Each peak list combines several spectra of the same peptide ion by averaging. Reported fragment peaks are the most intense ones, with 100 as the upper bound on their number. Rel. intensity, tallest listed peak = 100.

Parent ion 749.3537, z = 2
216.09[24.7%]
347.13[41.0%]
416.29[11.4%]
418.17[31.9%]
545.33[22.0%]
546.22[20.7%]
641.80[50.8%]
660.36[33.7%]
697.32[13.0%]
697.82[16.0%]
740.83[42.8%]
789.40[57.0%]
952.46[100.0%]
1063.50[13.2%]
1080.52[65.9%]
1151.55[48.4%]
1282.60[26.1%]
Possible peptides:
* SQMAQYEDELKR	secure
PTMs: none | Chemical formula: C62H100N18O23S | Calculated mass: 1496.6929 Da | Explained intensity: 100% | Bond coverage: 8 of 11 | Residues the ladder does not order: S1-Q2, L10-R12
Marked peaks: y(3) at 416.29, y(4) at 545.33, y(5) at 660.36, y(6) at 789.40, y(7) at 952.46, y(8) at 1080.52, y(9) at 1151.55, y(10) at 1282.60, y(10) 2+ at 641.80, b(2) at 216.09, b(3) at 347.13, b(4) at 418.17, b(5) at 546.22, y(8)-NH3 at 1063.50, y(11)-NH3 2+ at 697.32, p-NH3 2+ at 740.83, y(11)-NH3 2+ 13C at 697.82

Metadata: The sample was prepared from Zea mays. Fragmentation by CID.